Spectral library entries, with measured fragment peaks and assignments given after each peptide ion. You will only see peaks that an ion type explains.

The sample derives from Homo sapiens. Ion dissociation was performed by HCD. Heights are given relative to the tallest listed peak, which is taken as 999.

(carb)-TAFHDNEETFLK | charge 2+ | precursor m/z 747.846
110.072 <478>[Imm-H] 120.081 <999>[Imm-F] 129.102 <439>[y1-H2O]
130.086 <310>[y1-NH3] 147.113 <524>[y1] 198.087 <336>[b2-H2O]
216.098 <117>[b2] 253.093 <97>[HD internal] 260.197 <258>[y2]
407.265 <113>[y3] 508.315 <91>[y4] 566.766 <249>[y9++]
880.443 <99>[y7] 987.384 <114>[b8] 995.470 <196>[y8]
1070.423 <94>[b9-H2O] 1132.530 <123>[y9]
Probability: 99%

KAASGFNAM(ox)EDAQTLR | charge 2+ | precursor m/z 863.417
120.081 <502>[Imm-F] 175.119 <999>[y1] 182.129 <390>[b2-H2O]
200.139 <405>[b2] 253.166 <507>[b3-H2O] 271.176 <784>[b3]
288.203 <367>[y2] 340.198 <436>[b4-H2O] 358.208 <465>[b4]
389.250 <390>[y3]
Probability: 99%

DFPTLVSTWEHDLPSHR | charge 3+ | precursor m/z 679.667
110.071 <250>[Imm-H] 120.081 <610>[Imm-F] 159.092 <204>[Imm-W]
171.113 <379>[PT-CO internal] 175.119 <399>[y1] 181.097 <331>[PT-H2O internal]
187.144 <179>[TL-CO internal] 199.108 <373>[PT internal] 215.139 <172>[TL internal]
235.108 <999>[a2] 294.182 <284>[PTL-H2O internal] 312.191 <234>[PTL internal]
431.220 <225>[y7++] 496.263 <967>[y4] 588.782 <169>[y9++]
592.302 <503>[y15+++] 609.347 <822>[y5] 682.823 <598>[y11++]
724.372 <418>[y6] 732.356 <779>[y12++] 788.899 <733>[y13++]
839.415 <541>[y14++] 844.414 <255>[y7-NH3] 861.432 <477>[b8]
887.952 <342>[y15++] 990.476 <248>[y8]
Probability: 99%

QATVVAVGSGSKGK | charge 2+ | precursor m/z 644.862
101.070 <60>[a1] 129.102 <195>[y1-H2O] 172.108 <250>[a2]
182.092 <148>[b2-H2O] 183.075 <46>[b2-NH3] 200.102 <382>[b2]
204.134 <71>[y2] 216.134 <119>[SK internal] 283.139 <235>[b3-H2O]
284.124 <97>[b3-NH3] 301.150 <286>[b3] 332.228 <75>[y3]
382.208 <229>[b4-H2O] 383.189 <209>[b4-NH3] 400.220 <164>[b4]
476.281 <70>[y5] 481.276 <100>[b5-H2O] 482.260 <199>[b5-NH3]
552.310 <102>[b6-H2O] 553.297 <125>[b6-NH3] 563.313 <74>[y6]
620.336 <607>[y7] 635.857 <503>[p-H2O++] 719.402 <441>[y8]
790.439 <999>[y9] 889.508 <816>[y10] 988.570 <275>[y11]
1089.620 <397>[y12]
Probability: 99%

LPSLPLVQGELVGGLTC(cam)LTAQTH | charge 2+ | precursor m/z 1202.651
110.072 <227>[Imm-H] 156.077 <533>[y1] 167.081 <165>[PS-H2O internal]
183.149 <633>[a2] 185.092 <239>[PS internal] 211.144 <999>[b2]
228.134 <132>[VQ internal] 239.114 <144>[y2-H2O] 257.124 <420>[y2]
280.165 <760>[b3-H2O] 298.176 <814>[b3] 310.212 <363>[PLV internal]
324.226 <110>[LPL internal] 368.155 <149>[y3-NH3] 383.265 <303>[a4]
385.183 <146>[y3] 393.250 <210>[b4-H2O] 411.261 <238>[b4]
423.297 <120>[LPLV internal] 438.271 <265>[PLVQ internal] 456.217 <262>[y4]
508.312 <152>[b5] 557.267 <285>[y5] 607.384 <131>[PSLPLV internal]
624.339 <176>[PLVQGE internal] 830.383 <137>[y7] 931.425 <161>[y8]
1101.542 <113>[y10] 1158.557 <388>[y11] 1257.620 <157>[y12]
1556.773 <156>[y15] 1667.809 <161>[y16-NH3]
Probability: 99%